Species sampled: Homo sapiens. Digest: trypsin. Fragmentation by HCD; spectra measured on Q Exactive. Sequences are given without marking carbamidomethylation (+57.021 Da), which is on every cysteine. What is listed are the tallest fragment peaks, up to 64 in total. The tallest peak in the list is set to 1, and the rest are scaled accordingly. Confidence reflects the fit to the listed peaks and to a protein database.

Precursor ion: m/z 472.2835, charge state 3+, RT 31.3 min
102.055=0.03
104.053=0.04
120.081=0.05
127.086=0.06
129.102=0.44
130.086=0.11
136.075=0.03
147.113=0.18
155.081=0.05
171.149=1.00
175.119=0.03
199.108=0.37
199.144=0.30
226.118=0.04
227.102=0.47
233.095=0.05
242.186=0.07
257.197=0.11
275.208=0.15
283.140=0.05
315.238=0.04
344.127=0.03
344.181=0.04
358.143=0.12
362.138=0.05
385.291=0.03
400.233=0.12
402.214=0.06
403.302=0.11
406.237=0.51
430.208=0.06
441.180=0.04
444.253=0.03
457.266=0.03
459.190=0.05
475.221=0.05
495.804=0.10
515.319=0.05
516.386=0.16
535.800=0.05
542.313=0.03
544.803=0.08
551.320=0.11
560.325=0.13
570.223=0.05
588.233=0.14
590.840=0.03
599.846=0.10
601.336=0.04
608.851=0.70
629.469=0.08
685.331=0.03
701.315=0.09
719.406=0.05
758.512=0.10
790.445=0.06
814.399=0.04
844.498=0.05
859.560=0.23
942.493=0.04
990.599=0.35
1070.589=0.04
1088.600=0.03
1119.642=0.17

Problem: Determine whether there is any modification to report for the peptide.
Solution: No, none to report.

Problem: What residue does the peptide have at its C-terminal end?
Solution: K, that is, lysine.

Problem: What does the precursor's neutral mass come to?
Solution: It comes to 1413.829 Da, via (m/z − 1.00728) × 3.

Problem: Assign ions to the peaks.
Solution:
ion	m/z
y1 +K	147.113
y2 +K	275.208
y3 +K	403.302
y4 +L	516.386
y5 +I	629.469
y5 2+	315.238
y6 +E	758.512
y7 +T	859.560
y8 +M	990.599
y8 2+	495.804
y9 +E	1119.642
y9 2+	560.325
y10 2+ +P	608.851
y10 3+	406.237
b2 +VV	199.144
y1-H2O	129.102
y1-NH3	130.086
y2-H2O	257.197
y3-H2O	385.291
y9-H2O 2+	551.320
y10-H2O 2+	599.846
a2	171.149
int. PE-CO	199.108
int. PE	227.102
int. MT	233.095
int. LK	242.186
int. EMT-H2O	344.127
int. TEI	344.181
int. PEM	358.143
int. EMT	362.138
int. TEIL	457.266
int. PEMT	459.190
int. MTEI	475.221
int. PEMTE	588.233
int. PEMTEI	701.315
imm E	102.055
imm M	104.053

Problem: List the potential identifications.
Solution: VVPEMTEILKKK
Match probability: 99%